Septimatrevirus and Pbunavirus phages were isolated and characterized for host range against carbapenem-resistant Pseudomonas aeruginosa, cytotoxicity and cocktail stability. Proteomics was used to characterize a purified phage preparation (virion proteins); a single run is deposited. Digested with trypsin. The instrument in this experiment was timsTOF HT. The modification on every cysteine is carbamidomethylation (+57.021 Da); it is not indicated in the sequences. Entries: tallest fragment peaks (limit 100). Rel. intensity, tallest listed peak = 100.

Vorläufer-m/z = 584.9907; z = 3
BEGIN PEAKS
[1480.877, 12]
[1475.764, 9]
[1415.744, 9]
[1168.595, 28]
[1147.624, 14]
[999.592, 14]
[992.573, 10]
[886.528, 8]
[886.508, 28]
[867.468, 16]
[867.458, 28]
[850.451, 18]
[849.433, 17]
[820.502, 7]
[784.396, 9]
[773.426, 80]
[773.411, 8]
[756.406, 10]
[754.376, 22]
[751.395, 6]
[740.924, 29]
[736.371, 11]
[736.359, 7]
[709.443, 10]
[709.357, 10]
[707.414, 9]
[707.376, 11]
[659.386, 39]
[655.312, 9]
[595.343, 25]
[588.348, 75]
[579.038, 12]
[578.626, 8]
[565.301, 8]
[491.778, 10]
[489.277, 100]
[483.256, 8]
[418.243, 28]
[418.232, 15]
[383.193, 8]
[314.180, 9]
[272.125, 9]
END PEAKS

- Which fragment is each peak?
  272.125 (int. DGV) | 314.180 (y3-NH3) | 383.193 (int. PIDG) | 418.243 (y4) | 483.256 (b5) | 489.277 (y5) | 491.778 (y10-NH3++) | 588.348 (y6) | 595.343 (int. PIDGVL) | 655.312 (b7) | 659.386 (y7) | 736.359 (b8-H2O) | 740.924 (y15++) | 754.376 (b8) | 756.406 (y8-NH3) | 773.426 (y8) | 849.433 (b9-H2O) | 867.458 (b9) | 886.508 (y9) | 999.592 (y10) | 1147.624 (b12-H2O) | 1480.877 (y15)

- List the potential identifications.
  NGTPIDGVLINAVASVGR, 0.99

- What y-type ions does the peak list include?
  y4, y5, y6, y7, y8, y9, y10 and y15.